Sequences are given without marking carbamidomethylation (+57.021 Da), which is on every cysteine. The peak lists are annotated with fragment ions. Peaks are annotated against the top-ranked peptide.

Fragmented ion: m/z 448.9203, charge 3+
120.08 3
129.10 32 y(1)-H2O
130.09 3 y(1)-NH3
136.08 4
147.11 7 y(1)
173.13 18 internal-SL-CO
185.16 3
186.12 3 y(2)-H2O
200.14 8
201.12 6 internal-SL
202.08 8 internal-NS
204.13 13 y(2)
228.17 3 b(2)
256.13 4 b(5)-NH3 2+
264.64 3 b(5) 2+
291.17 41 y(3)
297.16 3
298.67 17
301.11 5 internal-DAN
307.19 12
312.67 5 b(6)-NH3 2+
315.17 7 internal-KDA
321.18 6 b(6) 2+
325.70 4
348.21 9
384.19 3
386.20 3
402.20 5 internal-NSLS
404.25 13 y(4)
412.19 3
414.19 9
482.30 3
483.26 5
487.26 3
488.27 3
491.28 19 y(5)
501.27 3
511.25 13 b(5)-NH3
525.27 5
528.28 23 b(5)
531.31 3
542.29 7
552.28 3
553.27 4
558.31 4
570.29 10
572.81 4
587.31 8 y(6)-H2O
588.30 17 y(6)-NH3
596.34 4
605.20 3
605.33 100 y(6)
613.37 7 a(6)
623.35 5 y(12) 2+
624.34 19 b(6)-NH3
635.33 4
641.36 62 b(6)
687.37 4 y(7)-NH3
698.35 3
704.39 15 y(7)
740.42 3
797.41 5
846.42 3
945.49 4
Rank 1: VKDANLVNSLSGK [99%]
Modified residues: none | Error: -1.3 ppm | Share of listed intensity explained: 74% | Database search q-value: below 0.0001

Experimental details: Digestion: trypsin. These are HCD spectra acquired on Orbitrap Exploris 480.